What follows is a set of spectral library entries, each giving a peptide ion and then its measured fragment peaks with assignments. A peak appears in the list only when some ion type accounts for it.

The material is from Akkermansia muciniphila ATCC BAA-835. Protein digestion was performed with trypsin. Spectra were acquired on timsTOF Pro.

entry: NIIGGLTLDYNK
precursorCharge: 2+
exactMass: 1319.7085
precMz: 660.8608
x: [980.499, 1093.588, 228.135, 753.376, 923.482, 652.323, 652.860, 652.354, 568.345, 341.221, 539.245, 962.484, 329.181, 866.456, 424.223, 313.226, 651.855]
abundance: [999, 742, 559, 434, 192, 191, 154, 130, 106, 104, 97, 94, 67, 65, 56, 52, 47]
label: ["y9", "y10", "b2", "y6", "y8", "y5", "p-NH3(2+)+i", "p-NH3(2+)", "b6", "b3", "y4", "y9-H2O", "internal GGLT", "y7", "y3", "a3", "p-H2O(2+)"]
Reliability: 99%

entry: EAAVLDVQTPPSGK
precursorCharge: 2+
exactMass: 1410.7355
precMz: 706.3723
x: [485.271, 714.378, 586.316, 1041.553, 928.469, 813.442, 484.276, 388.219, 371.196, 698.369, 599.301, 353.179, 272.124, 466.268, 254.113, 1140.617, 927.483]
abundance: [999, 555, 434, 389, 284, 224, 196, 183, 183, 180, 176, 175, 167, 68, 61, 57, 57]
label: ["y5", "y7", "y6", "y10", "y9", "y8", "b5", "y4", "b4", "b7", "b6", "b4-H2O", "b3", "b5-H2O", "b3-H2O", "y11", "b9"]
Reliability: 99%

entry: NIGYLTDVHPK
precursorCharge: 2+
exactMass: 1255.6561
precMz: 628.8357
x: [1029.531, 696.366, 809.449, 1256.660, 972.506, 285.157, 381.223, 480.291, 448.213, 200.140, 595.315, 228.136, 420.222, 334.177, 571.811, 244.167, 620.328, 515.273, 678.356]
abundance: [999, 476, 448, 411, 209, 170, 149, 135, 119, 94, 90, 78, 76, 72, 70, 68, 67, 62, 51]
label: ["y9", "y6", "y7", "p", "y8", "b3", "y3", "y4", "b4", "a2", "y5", "b2", "a4", "internal IGY", "y10(2+)", "y2", "p-NH3(2+)", "y9(2+)", "y6-H2O"]
Reliability: 99%

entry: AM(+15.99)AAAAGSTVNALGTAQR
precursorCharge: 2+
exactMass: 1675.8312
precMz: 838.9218
x: [1676.839, 432.189, 503.227, 361.153, 532.283, 560.245, 645.363, 830.440, 647.281, 929.514, 1030.566, 1174.616, 475.234, 1245.656, 439.231, 290.117, 1387.712, 730.319, 716.395, 404.194, 1117.599, 748.325, 847.397, 1032.473, 333.158, 629.265]
abundance: [999, 226, 205, 155, 139, 114, 95, 82, 81, 76, 72, 62, 61, 56, 55, 55, 43, 36, 35, 33, 33, 30, 30, 29, 26, 24]
label: ["p", "b5", "b6", "b4", "y5", "b7", "y6", "y8", "b8", "y9", "y10", "y12", "a6", "y13", "b6-CH4SO", "b3", "y15", "b9-H2O", "y7", "a5", "y11", "b9", "b10", "b12", "a4", "b8-H2O"]
Reliability: 99%

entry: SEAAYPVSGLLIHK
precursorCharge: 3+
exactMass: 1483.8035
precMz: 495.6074
x: [963.597, 767.474, 482.302, 680.440, 522.217, 359.155, 866.542, 563.833, 284.171, 619.270, 288.118, 510.338, 504.208, 397.254, 945.587, 623.420, 567.347, 1268.728, 217.083, 749.463, 341.146, 371.228, 1197.693, 284.160, 266.158, 306.146, 601.258, 258.143, 848.526, 1109.638]
abundance: [999, 892, 515, 244, 229, 208, 196, 188, 164, 148, 135, 108, 106, 103, 94, 89, 76, 74, 67, 53, 52, 47, 42, 40, 39, 35, 33, 31, 28, 28]
label: ["y9", "y7", "y9(2+)", "y6", "b5", "b4", "y8", "y10(2+)", "y2", "b6", "b3", "y4", "b5-H2O", "y3", "y9-H2O", "y5", "internal PVSGLL", "y12", "b2", "y7-H2O", "b4-H2O", "internal SGLL", "y11", "internal PVS", "y2-H2O", "internal AAY", "b6-H2O", "internal SGL", "y8-H2O", "y10-NH3"]
Reliability: 99%